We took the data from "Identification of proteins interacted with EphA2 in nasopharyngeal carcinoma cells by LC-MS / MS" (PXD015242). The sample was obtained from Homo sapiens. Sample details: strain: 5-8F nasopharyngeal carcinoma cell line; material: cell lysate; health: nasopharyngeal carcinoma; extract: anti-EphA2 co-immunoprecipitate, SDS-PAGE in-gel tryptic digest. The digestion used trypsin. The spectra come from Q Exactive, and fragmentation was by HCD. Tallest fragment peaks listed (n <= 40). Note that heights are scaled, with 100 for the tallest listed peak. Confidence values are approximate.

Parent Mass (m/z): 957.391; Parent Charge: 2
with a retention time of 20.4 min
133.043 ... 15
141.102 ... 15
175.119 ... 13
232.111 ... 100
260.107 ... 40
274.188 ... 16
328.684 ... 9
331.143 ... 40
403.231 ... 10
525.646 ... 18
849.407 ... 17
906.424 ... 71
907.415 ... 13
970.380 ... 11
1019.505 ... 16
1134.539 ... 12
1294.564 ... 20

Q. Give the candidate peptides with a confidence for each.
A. C[Carbamidomethyl]VAC[Carbamidomethyl]EC[Carbamidomethyl]DLGGSSSGAEVR
Match confidence: firm, 99%
Could also be: n/a

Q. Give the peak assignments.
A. y1 at 175.12; y2 at 274.19; y3 at 403.23; y9 at 849.41; y10 at 906.42; y11 at 1019.51; y12 at 1134.54; y13 at 1294.56; b2 at 260.11; b3 at 331.14; a1 at 133.04; a2 at 232.11

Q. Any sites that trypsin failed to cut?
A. None were missed.

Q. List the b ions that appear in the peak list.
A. b2 and b3.